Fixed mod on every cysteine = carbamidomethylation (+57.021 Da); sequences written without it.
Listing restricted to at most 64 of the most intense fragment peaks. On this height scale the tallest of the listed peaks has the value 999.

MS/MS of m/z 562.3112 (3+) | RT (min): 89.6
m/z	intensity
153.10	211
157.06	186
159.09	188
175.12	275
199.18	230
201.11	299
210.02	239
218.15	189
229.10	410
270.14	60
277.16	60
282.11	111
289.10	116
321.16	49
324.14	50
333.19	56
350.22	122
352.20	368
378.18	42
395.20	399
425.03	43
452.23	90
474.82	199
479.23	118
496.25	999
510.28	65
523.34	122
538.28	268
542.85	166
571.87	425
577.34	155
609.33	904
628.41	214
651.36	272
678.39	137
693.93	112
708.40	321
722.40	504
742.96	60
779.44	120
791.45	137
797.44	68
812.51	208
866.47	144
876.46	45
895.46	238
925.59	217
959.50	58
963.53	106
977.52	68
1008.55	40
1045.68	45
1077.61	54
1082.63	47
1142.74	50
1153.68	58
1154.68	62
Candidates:
1. TIHWLAPSAVITGYR (prob. 99%)
Mods: none; Precursor error: +1.2 ppm; Share of listed intensity explained: 50%; Backbone bonds with an ion: 11 of 14; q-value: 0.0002; Measured neutral mass: 1683.912 Da
Ions assigned:
153.10	211	unknown
157.06	186	unknown
159.09	188	imm W
175.12	275	y(1)
199.18	230	unknown
201.11	299	unknown
210.02	239	unknown
218.15	189	unknown
229.10	410	unknown
270.14	60	unknown
277.16	60	unknown
282.11	111	unknown
289.10	116	unknown
321.16	49	y(2)-NH3
324.14	50	internal-HW
333.19	56	unknown
350.22	122	unknown
352.20	368	b(3)
378.18	42	y(3)-NH3
395.20	399	y(3)
425.03	43	unknown
452.23	90	unknown
474.82	199	unknown
479.23	118	y(4)-NH3
496.25	999	y(4)
510.28	65	a(4)
523.34	122	unknown
538.28	268	b(4)
542.85	166	unknown
571.87	425	unknown
577.34	155	unknown
609.33	904	y(5)
628.41	214	unknown
651.36	272	b(5)
678.39	137	unknown
693.93	112	unknown
708.40	321	y(6)
722.40	504	b(6)
742.96	60	unknown
779.44	120	y(7)
791.45	137	unknown
797.44	68	unknown
812.51	208	unknown
866.47	144	y(8)
876.46	45	unknown
895.46	238	unknown
925.59	217	unknown
959.50	58	b(9)-H2O
963.53	106	y(9)
977.52	68	b(9)
1008.55	40	unknown
1045.68	45	unknown
1077.61	54	unknown
1082.63	47	unknown
1142.74	50	unknown
1153.68	58	unknown
1154.68	62	unknown

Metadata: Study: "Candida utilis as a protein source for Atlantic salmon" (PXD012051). The sample was prepared from Salmo salar. Experimental condition: material: blood plasma. Digestion enzyme: trypsin. Instrument for these spectra: Q Exactive.